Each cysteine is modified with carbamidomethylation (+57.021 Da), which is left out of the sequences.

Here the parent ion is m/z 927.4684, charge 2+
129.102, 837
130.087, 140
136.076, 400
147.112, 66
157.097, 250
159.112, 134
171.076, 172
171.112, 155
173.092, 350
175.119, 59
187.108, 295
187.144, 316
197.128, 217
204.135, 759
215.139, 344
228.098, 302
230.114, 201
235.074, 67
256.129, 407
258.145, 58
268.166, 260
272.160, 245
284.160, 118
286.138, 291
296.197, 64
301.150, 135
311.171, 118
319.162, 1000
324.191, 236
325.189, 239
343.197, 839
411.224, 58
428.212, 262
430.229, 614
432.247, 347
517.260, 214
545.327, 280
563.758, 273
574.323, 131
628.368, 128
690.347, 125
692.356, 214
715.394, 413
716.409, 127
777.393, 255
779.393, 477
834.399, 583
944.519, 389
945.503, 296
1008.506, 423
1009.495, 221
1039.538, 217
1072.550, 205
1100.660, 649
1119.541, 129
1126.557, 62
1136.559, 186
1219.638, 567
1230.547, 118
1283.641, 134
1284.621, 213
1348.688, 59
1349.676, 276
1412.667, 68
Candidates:
#1 ATIGVEFQTQSM(ox)LIDGK (99%)
Mods: oxidation on M12; Formula: C80H132N20O28S; Calculated monoisotopic mass: 1852.9241 Da; Precursor mass error: -1.0 ppm; Bond coverage: 13 of 16; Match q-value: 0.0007; Precursor neutral mass: 1852.922 Da; Residues whose order the peaks leave open: A1-T2, I3-G4, T9-Q10
Peaks accounted for: 129.102 is y1-H2O, 130.087 is y1-NH3, 147.112 is y1, 173.092 is b2, 187.108 is y2-NH3, 204.135 is y2, 268.166 is b3-H2O, 272.160 is internal-TIG, 286.138 is internal-GVE, 301.150 is y3-H2O, 319.162 is y3, 325.189 is b4-H2O, 343.197 is b4, 432.247 is y4, 545.327 is y5, 628.368 is y6-CH4SO, 692.356 is y6, 715.394 is y7-CH4SO, 779.393 is y7, 1008.506 is y9, 1119.541 is y10-NH3, 1136.559 is y10, 1219.638 is y11-CH4SO, 1283.641 is y11, 1412.667 is y12

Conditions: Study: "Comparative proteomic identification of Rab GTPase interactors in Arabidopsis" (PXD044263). The sample under study is from Arabidopsis thaliana. Experimental condition: strain: Col-0; material: roots; treatment: naphthyl acetic acid; dose: 5 µM; time: 3 days after treatment (17 days growth); medium: 0.3x Murashige and Skoog, 1% sucrose, liquid; extract: anti-GFP co-immunoprecipitation of crosslinked microsomes. Peptides were generated by digestion with trypsin. Tandem mass spectra were obtained on Q Exactive.